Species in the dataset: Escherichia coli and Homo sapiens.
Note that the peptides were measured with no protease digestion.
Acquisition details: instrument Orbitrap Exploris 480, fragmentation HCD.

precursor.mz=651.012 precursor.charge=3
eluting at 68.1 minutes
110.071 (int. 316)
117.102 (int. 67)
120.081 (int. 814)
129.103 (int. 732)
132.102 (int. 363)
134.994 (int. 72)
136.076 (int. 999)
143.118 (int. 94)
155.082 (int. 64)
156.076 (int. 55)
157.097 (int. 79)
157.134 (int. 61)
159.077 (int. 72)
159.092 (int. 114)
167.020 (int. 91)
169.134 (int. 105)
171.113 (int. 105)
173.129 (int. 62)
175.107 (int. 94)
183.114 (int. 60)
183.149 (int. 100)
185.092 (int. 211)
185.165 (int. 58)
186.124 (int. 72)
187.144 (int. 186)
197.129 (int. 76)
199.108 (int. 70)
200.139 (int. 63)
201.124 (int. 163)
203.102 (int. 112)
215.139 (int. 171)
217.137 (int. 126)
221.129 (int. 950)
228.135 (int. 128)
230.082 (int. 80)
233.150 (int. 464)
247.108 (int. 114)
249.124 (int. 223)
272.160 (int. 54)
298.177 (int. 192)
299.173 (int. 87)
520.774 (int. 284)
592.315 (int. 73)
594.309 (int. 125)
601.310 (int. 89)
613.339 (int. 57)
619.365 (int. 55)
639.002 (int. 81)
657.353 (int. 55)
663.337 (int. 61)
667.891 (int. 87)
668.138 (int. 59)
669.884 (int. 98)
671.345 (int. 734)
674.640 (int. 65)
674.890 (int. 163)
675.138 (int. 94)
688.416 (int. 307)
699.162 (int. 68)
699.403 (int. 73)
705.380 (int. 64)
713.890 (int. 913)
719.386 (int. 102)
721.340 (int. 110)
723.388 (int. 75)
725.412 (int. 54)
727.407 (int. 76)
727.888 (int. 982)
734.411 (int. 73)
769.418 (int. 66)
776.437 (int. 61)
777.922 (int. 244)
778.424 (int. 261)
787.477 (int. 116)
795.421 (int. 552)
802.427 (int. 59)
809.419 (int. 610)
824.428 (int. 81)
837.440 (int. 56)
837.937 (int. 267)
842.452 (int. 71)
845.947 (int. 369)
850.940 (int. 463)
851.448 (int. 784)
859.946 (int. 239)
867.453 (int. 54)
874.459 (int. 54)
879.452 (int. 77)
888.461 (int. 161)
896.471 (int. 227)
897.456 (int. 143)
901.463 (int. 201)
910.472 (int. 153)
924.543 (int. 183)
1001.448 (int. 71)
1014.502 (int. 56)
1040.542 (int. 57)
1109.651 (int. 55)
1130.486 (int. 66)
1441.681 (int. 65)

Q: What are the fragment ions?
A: 120.081 -> Imm-F, 132.102 -> y1, 136.076 -> Imm-Y, 159.092 -> Imm-W, 215.139 -> y2-18, 233.150 -> y2, 520.774 -> b8(2+), 594.309 -> b9(2+), 671.345 -> b11(2+), 727.888 -> b12(2+), 769.418 -> b6, 809.419 -> b13(2+), 850.940 -> b14-18(2+), 851.448 -> b14-18(2+) M+1, 859.946 -> b14(2+), 901.463 -> b15-18(2+), 910.472 -> b15(2+), 1040.542 -> b8

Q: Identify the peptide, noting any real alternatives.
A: GQRIWQRDFPGIYTTI, 99%

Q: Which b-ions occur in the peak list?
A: b6, b8, b9, b11, b12, b13, b14 and b15.